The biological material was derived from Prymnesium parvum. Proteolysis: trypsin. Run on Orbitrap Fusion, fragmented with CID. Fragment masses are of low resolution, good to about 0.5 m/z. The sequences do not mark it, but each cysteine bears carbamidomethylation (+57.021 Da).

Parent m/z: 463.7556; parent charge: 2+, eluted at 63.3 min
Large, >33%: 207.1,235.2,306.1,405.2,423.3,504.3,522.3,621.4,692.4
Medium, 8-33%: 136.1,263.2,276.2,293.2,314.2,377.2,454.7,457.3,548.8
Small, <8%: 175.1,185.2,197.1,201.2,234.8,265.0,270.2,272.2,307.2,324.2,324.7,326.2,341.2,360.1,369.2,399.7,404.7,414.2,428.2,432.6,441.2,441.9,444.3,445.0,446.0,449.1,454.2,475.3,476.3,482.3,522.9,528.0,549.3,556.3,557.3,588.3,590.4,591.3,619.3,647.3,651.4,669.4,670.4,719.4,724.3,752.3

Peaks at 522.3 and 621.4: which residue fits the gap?
gap=99.1; residue=valine (V); residue mass=99.1

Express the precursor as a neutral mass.
The neutral mass is 925.497 Da, from (m/z − 1.00728) × 2.

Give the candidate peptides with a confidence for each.
1. AYAVVFTR 0.99

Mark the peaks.
136.1: immonium Y
175.1: y1
207.1: a2
235.2: b2
276.2: y2
306.1: b3
377.2: a4
405.2: b4
423.3: y3
454.7: prec-H2O++
476.3: a5
504.3: b5
522.3: y4
621.4: y5
651.4: b6
692.4: y6

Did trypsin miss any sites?
The peptide contains none.

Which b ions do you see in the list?
b2, b3, b4, b5 and b6.

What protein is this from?
Thioredoxin-like fold domain-containing protein (AB1Y20_015803, A0AB34JYT0), residues 97 to 104.